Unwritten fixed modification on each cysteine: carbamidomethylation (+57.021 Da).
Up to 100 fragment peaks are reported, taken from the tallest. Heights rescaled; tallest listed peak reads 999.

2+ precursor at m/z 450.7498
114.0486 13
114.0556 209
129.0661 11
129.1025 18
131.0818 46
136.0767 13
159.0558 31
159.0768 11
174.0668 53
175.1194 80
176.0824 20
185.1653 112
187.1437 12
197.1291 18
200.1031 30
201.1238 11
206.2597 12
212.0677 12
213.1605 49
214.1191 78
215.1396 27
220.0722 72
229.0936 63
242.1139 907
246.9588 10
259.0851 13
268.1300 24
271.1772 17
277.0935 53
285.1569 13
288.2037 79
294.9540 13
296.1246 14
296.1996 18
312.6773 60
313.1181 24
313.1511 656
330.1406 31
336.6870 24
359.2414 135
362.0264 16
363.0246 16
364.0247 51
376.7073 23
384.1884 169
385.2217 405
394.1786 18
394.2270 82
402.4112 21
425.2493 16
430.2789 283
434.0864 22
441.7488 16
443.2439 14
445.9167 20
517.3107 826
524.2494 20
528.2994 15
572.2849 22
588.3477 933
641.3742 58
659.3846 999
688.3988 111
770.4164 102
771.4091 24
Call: (ac)-AQAASAALR
Confidence: 99%
Could also be: nothing close
PTMs: acetylation on the N-terminus
Chemical formula: C37H65N13O13
Calculated monoisotopic mass: 899.4825 Da
Mass error: +2.8 ppm
Intensity explained: 84%
Cleavages seen: 8 of 8
Source protein: Sodium- and chloride-dependent glycine transporter 2 (SLC6A5, Q9Y345)
Protein positions: 87-95
Taxon: Homo sapiens
Order not fixed by the main ion series: none
Explained peaks: 114.0556 [b1+] | 131.0818 [int AS-CO] | 159.0768 [int AS] | 175.1194 [y1+] | 200.1031 [int QA] | 214.1191 [a2+] | 242.1139 [b2+] | 271.1772 [y2-NH3+] | 285.1569 [a3+] | 288.2037 [y2+] | 296.1246 [b3-NH3+] | 313.1511 [b3+] | 359.2414 [y3+] | 384.1884 [b4+] | 385.2217 [y8-H2O++] | 394.2270 [y8++] | 430.2789 [y4+] | 441.7488 [prec-H2O++] | 517.3107 [y5+] | 524.2494 [b6-H2O+] | 588.3477 [y6+] | 641.3742 [y7-H2O+] | 659.3846 [y7+] | 770.4164 [y8-NH3+]

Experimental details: The sample was sourced from Homo sapiens. For digestion, trypsin was used. Precursor fragmentation: HCD.